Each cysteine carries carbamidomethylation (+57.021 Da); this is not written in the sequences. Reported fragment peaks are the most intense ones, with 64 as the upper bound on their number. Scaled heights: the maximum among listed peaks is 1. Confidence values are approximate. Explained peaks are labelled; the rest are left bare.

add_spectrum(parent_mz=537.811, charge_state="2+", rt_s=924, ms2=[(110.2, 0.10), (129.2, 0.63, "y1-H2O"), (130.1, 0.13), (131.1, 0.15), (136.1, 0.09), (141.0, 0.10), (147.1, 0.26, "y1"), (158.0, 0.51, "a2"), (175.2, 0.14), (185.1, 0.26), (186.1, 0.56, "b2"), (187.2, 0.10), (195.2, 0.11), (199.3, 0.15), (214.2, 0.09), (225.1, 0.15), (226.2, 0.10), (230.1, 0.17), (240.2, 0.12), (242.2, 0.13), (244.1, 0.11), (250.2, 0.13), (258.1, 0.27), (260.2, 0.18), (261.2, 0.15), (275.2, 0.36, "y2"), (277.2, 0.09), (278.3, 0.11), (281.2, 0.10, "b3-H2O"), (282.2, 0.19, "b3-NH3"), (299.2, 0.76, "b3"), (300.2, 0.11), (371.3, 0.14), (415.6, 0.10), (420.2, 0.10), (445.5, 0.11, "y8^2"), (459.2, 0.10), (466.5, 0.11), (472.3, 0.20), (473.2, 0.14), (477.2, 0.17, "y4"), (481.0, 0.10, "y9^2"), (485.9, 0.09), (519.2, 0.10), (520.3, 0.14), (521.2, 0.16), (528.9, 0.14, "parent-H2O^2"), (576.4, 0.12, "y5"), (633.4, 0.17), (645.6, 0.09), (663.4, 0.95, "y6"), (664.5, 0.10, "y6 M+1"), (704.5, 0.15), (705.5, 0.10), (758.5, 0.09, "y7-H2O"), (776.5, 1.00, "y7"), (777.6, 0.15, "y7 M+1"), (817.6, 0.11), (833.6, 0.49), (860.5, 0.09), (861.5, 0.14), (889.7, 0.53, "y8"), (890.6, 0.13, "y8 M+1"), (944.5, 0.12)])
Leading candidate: NALISVSDKK 99%
Explained intensity: 53% | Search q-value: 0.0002 | From protein: Bifunctional purine biosynthesis protein PurH (purH, P57143) | Order not fixed by the main ion series: S7-D8

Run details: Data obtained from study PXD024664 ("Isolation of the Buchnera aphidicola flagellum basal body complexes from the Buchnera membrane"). Sample source (organism): Buchnera aphidicola str. APS (Acyrthosiphon pisum). Experimental condition: strain: APS (symbiont of Acyrthosiphon pisum); material: Buchnera cells isolated from pea aphids; host: Acyrthosiphon pisum line LSR1, 4th instar. Peptides were produced with trypsin as the protease. The measurements were made on Orbitrap Fusion. Expect fragment mass errors of up to 0.5 m/z.